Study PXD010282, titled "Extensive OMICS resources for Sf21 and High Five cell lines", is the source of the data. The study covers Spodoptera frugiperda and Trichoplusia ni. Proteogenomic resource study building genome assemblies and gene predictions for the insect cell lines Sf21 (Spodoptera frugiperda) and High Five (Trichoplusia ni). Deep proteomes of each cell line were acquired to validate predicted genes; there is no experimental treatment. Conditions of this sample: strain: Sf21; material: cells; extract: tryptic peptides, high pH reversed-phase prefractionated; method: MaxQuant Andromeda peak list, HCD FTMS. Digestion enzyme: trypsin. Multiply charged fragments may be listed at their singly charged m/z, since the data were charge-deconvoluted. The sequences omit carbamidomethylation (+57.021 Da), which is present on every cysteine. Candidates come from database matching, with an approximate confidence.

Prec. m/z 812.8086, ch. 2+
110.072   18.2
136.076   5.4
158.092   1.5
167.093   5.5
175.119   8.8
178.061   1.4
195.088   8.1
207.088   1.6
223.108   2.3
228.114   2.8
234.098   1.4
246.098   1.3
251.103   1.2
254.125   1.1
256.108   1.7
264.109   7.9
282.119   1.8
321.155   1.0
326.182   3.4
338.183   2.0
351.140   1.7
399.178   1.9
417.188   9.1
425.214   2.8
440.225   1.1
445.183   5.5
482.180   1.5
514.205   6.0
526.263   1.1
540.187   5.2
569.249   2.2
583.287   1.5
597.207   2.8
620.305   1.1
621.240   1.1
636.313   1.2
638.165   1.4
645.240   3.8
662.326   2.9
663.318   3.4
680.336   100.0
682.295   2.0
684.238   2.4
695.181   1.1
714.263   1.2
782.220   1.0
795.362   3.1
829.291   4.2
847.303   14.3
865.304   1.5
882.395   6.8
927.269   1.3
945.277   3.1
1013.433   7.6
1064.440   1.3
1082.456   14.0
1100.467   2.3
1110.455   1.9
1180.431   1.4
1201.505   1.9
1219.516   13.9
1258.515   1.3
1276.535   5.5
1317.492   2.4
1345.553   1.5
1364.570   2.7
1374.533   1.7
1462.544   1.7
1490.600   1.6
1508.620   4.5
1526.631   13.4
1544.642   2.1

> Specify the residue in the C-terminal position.
The residue is arginine (R).

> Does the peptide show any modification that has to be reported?
Yes. What should be reported: phosphorylation on S5.

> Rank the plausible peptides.
YSGHS(ph)MSDPGTSYR
P(correct): 99%
Other candidates: -

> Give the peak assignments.
175.119 (y1) | 338.183 (y2) | 425.214 (y3) | 526.263 (y4) | 583.287 (y5) | 680.336 (y6) | 795.362 (y7) | 882.395 (y8) | 1013.433 (y9) | 1180.431 (y10) | 1317.492 (y11) | 251.103 (b2) | 445.183 (b4) | 945.277 (b8) | 158.092 (y1-NH3) | 321.155 (y2-NH3) | 662.326 (y6-H2O) | 1082.456 (y10-H3PO4) | 1219.516 (y11-H3PO4) | 1276.535 (y12-H3PO4) | 682.295 (y13-H3PO4++) | 514.205 (b5-H3PO4) | 645.240 (b6-H3PO4) | 847.303 (b8-H3PO4) | 927.269 (b8-H2O) | 223.108 (a2) | 417.188 (a4) | 167.093 (GH-CO internal) | 195.088 (GH internal) | 264.109 (SGH-H2O internal) | 282.119 (SGH internal) | 110.072 (imm(H)) | 136.076 (imm(Y))

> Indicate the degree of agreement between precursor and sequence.
Taking 812.8085 as the calculated m/z, the error equals +0.1 ppm.

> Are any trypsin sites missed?
No site was missed.

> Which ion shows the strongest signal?
The annotation at m/z 680.336 is y6, which stands for the last 6 residues (PGTSYR), charge 1+.

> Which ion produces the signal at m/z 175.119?
The annotation at m/z 175.119 is y1, which stands for the last residue (R), charge 1+.